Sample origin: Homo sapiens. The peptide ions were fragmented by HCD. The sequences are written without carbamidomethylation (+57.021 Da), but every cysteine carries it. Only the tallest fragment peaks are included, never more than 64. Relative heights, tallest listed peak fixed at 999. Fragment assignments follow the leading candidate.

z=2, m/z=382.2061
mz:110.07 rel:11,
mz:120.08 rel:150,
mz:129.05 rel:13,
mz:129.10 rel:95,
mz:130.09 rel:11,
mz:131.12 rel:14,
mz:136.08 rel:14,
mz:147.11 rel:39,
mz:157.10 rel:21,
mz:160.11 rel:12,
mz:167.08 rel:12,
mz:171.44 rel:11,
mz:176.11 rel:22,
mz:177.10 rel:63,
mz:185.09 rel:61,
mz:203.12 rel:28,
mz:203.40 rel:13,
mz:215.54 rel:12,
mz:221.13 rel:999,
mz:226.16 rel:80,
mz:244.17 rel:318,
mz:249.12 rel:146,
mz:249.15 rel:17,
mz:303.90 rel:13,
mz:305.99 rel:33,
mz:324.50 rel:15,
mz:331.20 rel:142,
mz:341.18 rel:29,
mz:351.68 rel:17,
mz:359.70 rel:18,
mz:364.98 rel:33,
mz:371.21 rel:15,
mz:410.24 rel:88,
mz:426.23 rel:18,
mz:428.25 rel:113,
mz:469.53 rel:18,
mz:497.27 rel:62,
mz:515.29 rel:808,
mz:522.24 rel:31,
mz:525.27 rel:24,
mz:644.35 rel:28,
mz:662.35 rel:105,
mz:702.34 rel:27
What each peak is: immonium F 120.08 | y1-H2O 129.10 | y1-NH3 130.09 | y1 147.11 | int(SP-CO) 157.10 | int(SP-H2O) 167.08 | int(SP) 185.09 | a2 221.13 | y2-H2O 226.16 | y2 244.17 | b2 249.12 | y3 331.20 | y4-H2O 410.24 | y4 428.25 | y5-H2O 497.27 | y5 515.29 | y6-H2O 644.35 | y6 662.35
Best candidate: TFSPSPK
Certainty: 99%
Modifications: none; Share of listed intensity explained: 86%; Bonds covered: 6 of 6; Protein: Transcriptional repressor p66-alpha (GATAD2A, Q86YP4); Location: 544-550; Species: Homo sapiens; Measured neutral mass: 762.398 Da; Order not fixed by the main ion series: none